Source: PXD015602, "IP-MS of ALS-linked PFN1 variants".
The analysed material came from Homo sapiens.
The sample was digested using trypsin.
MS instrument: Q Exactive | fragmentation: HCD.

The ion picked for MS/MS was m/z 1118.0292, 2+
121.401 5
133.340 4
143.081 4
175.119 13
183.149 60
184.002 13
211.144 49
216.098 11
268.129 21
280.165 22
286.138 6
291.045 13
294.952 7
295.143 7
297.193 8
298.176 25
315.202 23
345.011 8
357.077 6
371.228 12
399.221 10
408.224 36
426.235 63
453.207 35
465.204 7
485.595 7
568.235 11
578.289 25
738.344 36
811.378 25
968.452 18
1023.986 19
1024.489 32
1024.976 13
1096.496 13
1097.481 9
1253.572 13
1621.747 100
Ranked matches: {"STPLSQPSANGVQTEGLDYDR": 0.90}
PTMs: none; Monoisotopic mass: 2234.0451 Da; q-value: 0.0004; Protein's organism: Homo sapiens; Neutral mass: 2234.044 Da
Ions assigned:
121.401 5 none
133.340 4 none
143.081 4 none
175.119 13 y1+
183.149 60 none
184.002 13 none
211.144 49 none
216.098 11 none
268.129 21 b3-H2O+
280.165 22 internal PLS-H2O
286.138 6 b3+
291.045 13 none
294.952 7 none
295.143 7 none
297.193 8 none
298.176 25 internal PLS
315.202 23 none
345.011 8 none
357.077 6 none
371.228 12 a4+
399.221 10 b4+
408.224 36 none
426.235 63 internal PLSQ
453.207 35 y3+
465.204 7 none
485.595 7 none
568.235 11 y4+
578.289 25 none
738.344 36 y6+
811.378 25 y15++
968.452 18 none
1023.986 19 y19++
1024.489 32 y19++ M+1
1024.976 13 none
1096.496 13 y9+
1097.481 9 none
1253.572 13 none
1621.747 100 y15+